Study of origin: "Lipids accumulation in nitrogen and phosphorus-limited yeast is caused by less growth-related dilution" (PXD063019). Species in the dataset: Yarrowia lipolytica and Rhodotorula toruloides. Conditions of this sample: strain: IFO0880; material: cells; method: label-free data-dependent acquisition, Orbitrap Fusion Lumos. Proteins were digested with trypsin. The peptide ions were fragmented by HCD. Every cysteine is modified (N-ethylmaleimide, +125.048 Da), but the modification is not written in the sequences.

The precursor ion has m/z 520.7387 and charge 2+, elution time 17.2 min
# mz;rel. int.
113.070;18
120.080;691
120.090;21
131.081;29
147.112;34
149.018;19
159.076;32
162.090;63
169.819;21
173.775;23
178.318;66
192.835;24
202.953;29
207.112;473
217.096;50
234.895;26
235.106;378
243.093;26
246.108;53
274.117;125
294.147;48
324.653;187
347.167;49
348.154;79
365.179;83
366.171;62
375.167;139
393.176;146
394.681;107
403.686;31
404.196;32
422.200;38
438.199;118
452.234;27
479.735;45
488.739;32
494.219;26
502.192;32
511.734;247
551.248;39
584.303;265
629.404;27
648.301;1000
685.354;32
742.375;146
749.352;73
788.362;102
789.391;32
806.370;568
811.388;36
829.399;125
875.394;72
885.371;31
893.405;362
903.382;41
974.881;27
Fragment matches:
120.080,imm(F)
131.081,GT-CO internal
147.112,y1+
159.076,GT internal
207.112,a2+
217.096,b2-H2O+
235.106,b2+
246.108,SGT internal
274.117,b3-H2O+
294.147,y2+
324.653,y5++
365.179,a4+
366.171,y6-H2O++
375.167,b4-H2O+
393.176,b4+
394.681,y7-H2O++
403.686,y7++
404.196,y3-H2O+
422.200,y3+
438.199,y8-H2O++
488.739,precursor-CH4SO++
502.192,PEQM(+15.99) internal
511.734,precursor-H2O++
551.248,y4+
584.303,y5-CH4SO+
648.301,y5+
685.354,y6-CH4SO+
742.375,y7-CH4SO+
749.352,y6+
788.362,y7-H2O+
806.370,y7+
829.399,y8-CH4SO+
875.394,y8-H2O+
893.405,y8+
Possible peptides:
1. FSGTPEQM(+15.99)K (0.99)
PTMs: oxidation on M8; Molecular formula: C44H69N11O16S; Theoretical neutral mass: 1039.4644 Da; Cleavages seen: 8 of 8; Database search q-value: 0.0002; Residues whose order the peaks leave open: none